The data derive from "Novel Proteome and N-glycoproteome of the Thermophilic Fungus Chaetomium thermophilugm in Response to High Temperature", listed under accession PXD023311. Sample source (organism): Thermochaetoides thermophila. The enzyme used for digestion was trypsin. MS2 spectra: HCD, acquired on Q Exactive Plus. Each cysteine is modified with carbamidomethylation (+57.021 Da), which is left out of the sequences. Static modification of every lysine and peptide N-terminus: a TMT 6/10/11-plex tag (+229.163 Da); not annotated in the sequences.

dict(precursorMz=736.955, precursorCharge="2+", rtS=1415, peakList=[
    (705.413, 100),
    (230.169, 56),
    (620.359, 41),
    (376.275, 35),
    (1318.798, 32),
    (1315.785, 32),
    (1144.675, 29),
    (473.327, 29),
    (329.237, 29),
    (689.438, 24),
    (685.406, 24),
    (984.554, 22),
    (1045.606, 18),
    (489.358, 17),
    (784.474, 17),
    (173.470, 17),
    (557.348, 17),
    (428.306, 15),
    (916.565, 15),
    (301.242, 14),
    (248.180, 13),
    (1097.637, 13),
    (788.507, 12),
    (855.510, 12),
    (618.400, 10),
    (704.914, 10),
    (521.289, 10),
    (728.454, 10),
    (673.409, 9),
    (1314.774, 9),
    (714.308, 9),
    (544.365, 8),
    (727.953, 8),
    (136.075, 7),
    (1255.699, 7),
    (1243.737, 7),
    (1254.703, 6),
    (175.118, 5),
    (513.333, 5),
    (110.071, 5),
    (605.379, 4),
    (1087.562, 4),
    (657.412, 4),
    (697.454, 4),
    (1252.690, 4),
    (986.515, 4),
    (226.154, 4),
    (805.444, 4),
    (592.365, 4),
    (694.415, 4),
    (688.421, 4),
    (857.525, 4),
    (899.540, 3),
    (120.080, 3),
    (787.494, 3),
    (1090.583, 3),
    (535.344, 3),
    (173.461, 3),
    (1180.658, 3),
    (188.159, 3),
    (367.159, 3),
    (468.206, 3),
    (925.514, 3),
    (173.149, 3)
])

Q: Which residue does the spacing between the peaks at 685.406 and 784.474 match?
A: Spacing 99.068 -> valine (V), residue mass 99.068.

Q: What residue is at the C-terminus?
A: K, that is, lysine.

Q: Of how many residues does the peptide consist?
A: 9 residues in total.

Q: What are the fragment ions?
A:
376.28: y1
489.36: y2
618.40: y3
689.44: y4
788.51: y5
916.57: y6
1045.61: y7
1144.68: y8
329.24: b1
428.31: b2
557.35: b3
685.41: b4
784.47: b5
855.51: b6
984.55: b7
1097.64: b8
899.54: y6-NH3
301.24: a1
657.41: a4
727.95: precursor-H2O++
230.17: intact tag
728.45: precursor-H2O++ isotope

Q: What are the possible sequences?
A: VVEQVAELK - 0.99

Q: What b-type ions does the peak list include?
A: b1, b2, b3, b4, b5, b6, b7 and b8.

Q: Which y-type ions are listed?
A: y1, y2, y3, y4, y5, y6, y7 and y8.

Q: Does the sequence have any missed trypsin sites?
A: No, none.

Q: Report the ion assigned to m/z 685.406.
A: m/z 685.406 = b4; the first 4 residues (VVEQ), charge 1+.